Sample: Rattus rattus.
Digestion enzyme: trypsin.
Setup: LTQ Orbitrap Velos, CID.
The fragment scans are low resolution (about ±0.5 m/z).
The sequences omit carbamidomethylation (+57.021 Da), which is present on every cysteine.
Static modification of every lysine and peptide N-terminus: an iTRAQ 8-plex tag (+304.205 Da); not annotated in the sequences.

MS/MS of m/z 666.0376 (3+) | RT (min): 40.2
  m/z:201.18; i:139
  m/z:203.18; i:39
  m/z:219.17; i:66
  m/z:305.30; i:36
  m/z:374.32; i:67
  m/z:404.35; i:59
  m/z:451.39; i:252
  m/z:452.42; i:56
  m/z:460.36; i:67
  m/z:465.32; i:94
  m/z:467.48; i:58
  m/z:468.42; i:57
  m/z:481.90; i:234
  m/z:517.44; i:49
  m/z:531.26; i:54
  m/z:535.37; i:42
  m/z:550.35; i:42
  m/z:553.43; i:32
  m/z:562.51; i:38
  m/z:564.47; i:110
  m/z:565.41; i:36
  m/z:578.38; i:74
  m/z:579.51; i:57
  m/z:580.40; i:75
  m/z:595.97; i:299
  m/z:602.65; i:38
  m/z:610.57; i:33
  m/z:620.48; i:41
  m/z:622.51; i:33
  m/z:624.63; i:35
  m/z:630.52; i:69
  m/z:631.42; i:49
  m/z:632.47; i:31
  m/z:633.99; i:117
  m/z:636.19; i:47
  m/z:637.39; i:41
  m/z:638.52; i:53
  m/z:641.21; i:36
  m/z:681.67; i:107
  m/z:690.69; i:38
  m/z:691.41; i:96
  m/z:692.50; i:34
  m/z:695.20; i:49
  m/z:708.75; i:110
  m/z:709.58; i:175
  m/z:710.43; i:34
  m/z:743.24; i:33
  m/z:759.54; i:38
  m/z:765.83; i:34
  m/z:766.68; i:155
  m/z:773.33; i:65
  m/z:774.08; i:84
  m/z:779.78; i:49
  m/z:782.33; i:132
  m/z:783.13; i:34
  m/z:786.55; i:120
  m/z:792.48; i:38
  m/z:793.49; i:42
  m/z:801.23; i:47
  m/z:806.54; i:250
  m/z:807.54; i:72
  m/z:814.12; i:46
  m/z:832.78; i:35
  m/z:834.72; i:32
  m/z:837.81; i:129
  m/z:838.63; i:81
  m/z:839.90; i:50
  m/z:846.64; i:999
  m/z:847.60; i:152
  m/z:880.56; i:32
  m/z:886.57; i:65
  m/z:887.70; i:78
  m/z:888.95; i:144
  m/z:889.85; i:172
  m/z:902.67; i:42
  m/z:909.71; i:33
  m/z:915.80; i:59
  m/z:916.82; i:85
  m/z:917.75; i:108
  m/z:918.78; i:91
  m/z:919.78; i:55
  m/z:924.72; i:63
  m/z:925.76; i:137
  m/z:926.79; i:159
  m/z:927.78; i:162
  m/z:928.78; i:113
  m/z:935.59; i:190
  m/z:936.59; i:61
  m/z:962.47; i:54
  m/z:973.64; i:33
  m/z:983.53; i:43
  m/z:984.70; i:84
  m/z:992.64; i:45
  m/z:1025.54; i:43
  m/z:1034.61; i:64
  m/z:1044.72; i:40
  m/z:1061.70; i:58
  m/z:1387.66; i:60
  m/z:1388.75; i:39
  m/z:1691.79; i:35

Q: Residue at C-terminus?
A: Residue: lysine (K).

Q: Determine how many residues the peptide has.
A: The peptide is 11 residues long.

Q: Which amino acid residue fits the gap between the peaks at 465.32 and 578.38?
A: The peaks are 113.06 apart, matching leucine or isoleucine (L/I) with residue mass 113.08.

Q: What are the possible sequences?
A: CLLDRVPEEEK - confident, 99%

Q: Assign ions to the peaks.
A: y1 (451.39), y2 (580.40), y5 (935.59), y6 (1034.61), y7^2+ (595.97), y10^2+ (766.68), b1 (465.32), b2 (578.38), b3 (691.41), b4 (806.54), b5^2+ (481.90), b6 (1061.70), b9^2+ (708.75), y2-18 (562.51), a2 (550.35), y1 isotope (452.42), b4 isotope (807.54), y5 isotope (936.59)

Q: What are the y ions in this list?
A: y1, y2, y5, y6, y7 and y10.

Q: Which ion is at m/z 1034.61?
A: Ion: y6. m/z: 1034.61. Corresponds to the last 6 residues (VPEEEK), charge 1+.